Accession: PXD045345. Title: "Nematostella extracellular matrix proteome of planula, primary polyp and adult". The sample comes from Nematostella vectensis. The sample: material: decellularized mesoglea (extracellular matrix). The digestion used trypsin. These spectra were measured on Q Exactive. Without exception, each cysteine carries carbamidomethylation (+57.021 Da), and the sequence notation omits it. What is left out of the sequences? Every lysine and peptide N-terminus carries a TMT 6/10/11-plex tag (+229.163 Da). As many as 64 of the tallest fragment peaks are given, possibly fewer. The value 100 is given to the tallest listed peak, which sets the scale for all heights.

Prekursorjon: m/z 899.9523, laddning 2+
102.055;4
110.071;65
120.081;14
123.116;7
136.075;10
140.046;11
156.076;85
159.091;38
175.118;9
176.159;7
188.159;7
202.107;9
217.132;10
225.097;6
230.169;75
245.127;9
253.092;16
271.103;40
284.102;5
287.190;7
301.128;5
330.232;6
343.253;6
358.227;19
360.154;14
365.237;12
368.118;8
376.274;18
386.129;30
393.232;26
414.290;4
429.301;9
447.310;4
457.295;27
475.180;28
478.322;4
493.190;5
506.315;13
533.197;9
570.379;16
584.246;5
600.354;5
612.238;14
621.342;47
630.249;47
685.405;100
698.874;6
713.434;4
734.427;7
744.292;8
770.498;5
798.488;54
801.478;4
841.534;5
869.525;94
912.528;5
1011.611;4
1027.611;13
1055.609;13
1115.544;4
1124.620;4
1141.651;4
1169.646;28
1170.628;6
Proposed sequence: GAVLDLAWNPFDDH - very strong
Chemical formula: C80[13C]4H120N19[15N]O24 | Monoisotopic mass: 1797.8889 Da | Error: +0.6 ppm | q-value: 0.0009 | Organism: Nematostella vectensis | Termini: one end was not made by the enzyme
Labelled peaks: imm H 110.071, imm F 120.081, y1 156.076, imm W 159.091, int(PF-CO) 217.132, cleaved tag 230.169, int(PF) 245.127, y2-H2O 253.092, y2 271.103, b1 287.190, int(WN) 301.128, a2 330.232, b2 358.227, int(PFD) 360.154, y3-H2O 368.118, y3 386.129, a3 429.301, b3 457.295, int(PFDD) 475.180, y4 533.197, b4 570.379, y5-H2O 612.238, y5 630.249, b5 685.405, y6 744.292, a6 770.498, b6 798.488, a7 841.534, b7 869.525, a8 1027.611, b8 1055.609, a9 1141.651, b9 1169.646